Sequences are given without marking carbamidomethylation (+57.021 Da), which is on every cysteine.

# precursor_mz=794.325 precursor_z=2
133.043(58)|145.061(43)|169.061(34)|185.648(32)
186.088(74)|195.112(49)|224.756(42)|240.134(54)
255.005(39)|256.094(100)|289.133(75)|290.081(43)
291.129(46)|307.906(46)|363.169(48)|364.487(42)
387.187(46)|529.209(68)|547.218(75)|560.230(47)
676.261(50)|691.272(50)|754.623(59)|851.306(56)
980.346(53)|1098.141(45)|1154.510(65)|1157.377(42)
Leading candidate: GSECKECEKEGQF [good, 90%]
Mods: only the fixed ones; Molecular formula: C63H98N18O26S2; Matched intensity: 37%; Bond coverage: 5 of 12; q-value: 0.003; Precursor neutral mass: 1586.635 Da; Order taken from the database: G1-S2, E3-C4, K5-E6, K9-F13
Fragment assignments:
133.043  C(cam) immonium
145.061  b(2)
256.094  b(3)-H2O
387.187  int. EKE
547.218  int. ECKE
691.272  b(6)
851.306  b(7)
980.346  b(8)
1154.510  y(9)

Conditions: The sample was prepared from Caenorhabditis elegans. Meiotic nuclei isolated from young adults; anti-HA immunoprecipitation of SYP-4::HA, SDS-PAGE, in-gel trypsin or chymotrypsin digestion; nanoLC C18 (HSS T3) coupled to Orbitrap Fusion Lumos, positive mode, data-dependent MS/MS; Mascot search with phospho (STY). Sample conditions: strain: syp-4::ha(ie29); gfp::cosa-1(meIs8); genotype: HA-tagged SYP-4, GFP-tagged COSA-1; material: meiotic nuclei from germline; time: young adult (48 hours after L1); medium: peptone-enriched nematode growth medium with E. coli OP50; treatment: bait: anti-HA antibody (SYP-4::HA); extract: anti-HA immunoprecipitation, in-gel digestion. Protein digestion was performed with chymotrypsin.